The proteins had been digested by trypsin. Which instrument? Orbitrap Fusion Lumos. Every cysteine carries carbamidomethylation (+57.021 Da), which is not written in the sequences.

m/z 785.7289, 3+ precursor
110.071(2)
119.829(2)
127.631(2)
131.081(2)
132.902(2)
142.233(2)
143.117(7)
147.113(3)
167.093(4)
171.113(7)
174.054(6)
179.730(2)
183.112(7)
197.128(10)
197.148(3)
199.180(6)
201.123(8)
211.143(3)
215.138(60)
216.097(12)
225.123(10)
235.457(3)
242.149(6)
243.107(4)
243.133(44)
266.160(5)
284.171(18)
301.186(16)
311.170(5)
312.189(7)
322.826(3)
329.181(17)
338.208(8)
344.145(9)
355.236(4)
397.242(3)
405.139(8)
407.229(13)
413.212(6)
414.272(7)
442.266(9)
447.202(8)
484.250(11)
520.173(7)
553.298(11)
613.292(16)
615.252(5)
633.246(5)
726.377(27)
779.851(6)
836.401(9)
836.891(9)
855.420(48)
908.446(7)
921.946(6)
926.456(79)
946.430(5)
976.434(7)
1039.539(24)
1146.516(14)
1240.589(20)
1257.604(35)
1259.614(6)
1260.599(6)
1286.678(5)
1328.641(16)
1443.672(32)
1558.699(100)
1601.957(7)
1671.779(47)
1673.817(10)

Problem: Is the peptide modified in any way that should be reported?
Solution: Yes - dioxidation on W12.

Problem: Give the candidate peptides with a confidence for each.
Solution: {"ELLSAGIIDDAW[Dioxidation]LAEIEAEHK": 0.90}

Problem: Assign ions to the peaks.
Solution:
  110.07 immonium H
  143.12 int. GI-CO
  147.11 y1
  171.11 int. GI
  183.11 int. LS-H2O
  201.12 int. LS
  215.14 a2
  216.10 int. SAG
  225.12 b2-H2O
  242.15 int. AGI
  243.13 b2
  266.16 y2-H2O
  284.17 y2
  329.18 int. LSAG
  338.21 b3-H2O
  344.15 int. IDD
  355.24 int. AGII
  405.14 int. DAW[Dioxidation]
  413.21 y3
  484.25 y4
  553.30 b6-H2O
  613.29 y5
  726.38 y6
  779.85 y13++
  836.40 y14++
  855.42 y7
  908.45 y8-H2O
  926.46 y8
  1039.54 y9
  1240.59 y10-NH3
  1257.60 y10
  1328.64 y11
  1443.67 y12
  1558.70 y13
  1671.78 y14

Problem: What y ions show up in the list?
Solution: y1, y2, y3, y4, y5, y6, y7, y8, y9, y10, y11, y12, y13 and y14.

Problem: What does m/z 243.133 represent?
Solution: At m/z 243.133 the ion is b2, which denotes the first 2 residues (EL), charge 1+.